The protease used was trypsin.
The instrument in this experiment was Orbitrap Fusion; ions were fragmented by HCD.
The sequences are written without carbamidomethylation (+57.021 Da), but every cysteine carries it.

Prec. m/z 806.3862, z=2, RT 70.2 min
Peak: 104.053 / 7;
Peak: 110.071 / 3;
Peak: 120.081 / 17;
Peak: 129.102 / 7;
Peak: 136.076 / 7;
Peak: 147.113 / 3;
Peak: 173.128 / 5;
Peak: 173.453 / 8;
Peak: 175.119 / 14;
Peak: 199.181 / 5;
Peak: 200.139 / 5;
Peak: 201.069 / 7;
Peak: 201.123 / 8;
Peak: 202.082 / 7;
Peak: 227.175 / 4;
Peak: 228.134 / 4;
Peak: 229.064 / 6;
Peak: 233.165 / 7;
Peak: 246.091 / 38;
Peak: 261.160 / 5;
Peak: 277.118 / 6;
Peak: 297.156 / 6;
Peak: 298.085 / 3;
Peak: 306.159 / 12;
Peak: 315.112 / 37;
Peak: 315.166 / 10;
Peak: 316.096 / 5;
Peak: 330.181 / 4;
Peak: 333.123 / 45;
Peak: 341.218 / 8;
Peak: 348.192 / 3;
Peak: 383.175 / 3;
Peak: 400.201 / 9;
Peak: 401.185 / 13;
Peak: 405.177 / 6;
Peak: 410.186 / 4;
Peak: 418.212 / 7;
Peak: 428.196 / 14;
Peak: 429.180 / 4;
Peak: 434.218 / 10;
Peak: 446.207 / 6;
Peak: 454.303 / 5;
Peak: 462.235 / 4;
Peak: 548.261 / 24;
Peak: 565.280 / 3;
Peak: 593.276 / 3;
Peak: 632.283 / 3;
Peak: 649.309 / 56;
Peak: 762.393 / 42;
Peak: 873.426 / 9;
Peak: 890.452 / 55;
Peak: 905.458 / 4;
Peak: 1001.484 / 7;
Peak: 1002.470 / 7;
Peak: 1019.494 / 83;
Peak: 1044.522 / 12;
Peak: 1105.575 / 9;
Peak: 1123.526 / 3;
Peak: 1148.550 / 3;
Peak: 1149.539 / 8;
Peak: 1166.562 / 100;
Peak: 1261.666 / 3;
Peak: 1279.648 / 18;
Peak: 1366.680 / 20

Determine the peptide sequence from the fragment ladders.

From precursor m/z 806.3862 and charge 2+, the neutral mass comes to 1610.758 Da.

The y series is read from the C-terminus and starts from water plus a proton (19.018):
y1 175.119: +156.101 = R
y2 306.159: +131.040 = M
y3 434.218: +128.059 = Q
y4 548.261: +114.043 = N
y5 649.309: +101.048 = T
y6 762.393: +113.084 = L/I
y7 890.452: +128.059 = Q
y8 1019.494: +129.042 = E
y9 1166.562: +147.068 = F
y10 1279.648: +113.086 = L/I
y11 1366.680: +87.032 = S
Beyond the last y ion, up to the whole peptide (MH+): 245.09 = possibly M + N

b series | from N-terminus | start H+ (1.007):
b2 246.091: +245.084 = possibly M + N
b3 333.123: +87.032 = S
b4 446.207: +113.084 = L/I
b5 593.276: +147.069 = F

Combined: [gap 245.084]SLFEQLTNQMR. These steps give only the mass of each gap. L stands for leucine or isoleucine, which have the same mass.

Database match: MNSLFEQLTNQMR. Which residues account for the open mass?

MN accounts for the 245.084 gap (calc. 245.083).
Calculated mass 1610.754 Da; observed 1610.758 Da.

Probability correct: 99%
Identified fragments:
104.053 → imm. M
120.081 → imm. F
173.128 → int(SL-CO)
175.119 → y1
201.123 → int(SL)
202.082 → int(NS)
229.064 → b2-NH3
233.165 → int(LF-CO)
246.091 → b2
261.160 → int(LF)
277.118 → int(FE)
297.156 → int(NSL-H2O)
306.159 → y2
315.112 → b3-H2O
315.166 → int(NSL)
316.096 → b3-NH3
330.181 → int(SLF-H2O)
333.123 → b3
348.192 → int(SLF)
405.177 → int(FEQ)
418.212 → a4
428.196 → b4-H2O
429.180 → b4-NH3
434.218 → y3
446.207 → b4
462.235 → int(NSLF)
548.261 → y4
565.280 → a5
593.276 → b5
632.283 → y5-NH3
649.309 → y5
762.393 → y6
873.426 → y7-NH3
890.452 → y7
1001.484 → y8-H2O
1002.470 → y8-NH3
1019.494 → y8
1148.550 → y9-H2O
1149.539 → y9-NH3
1166.562 → y9
1279.648 → y10
1366.680 → y11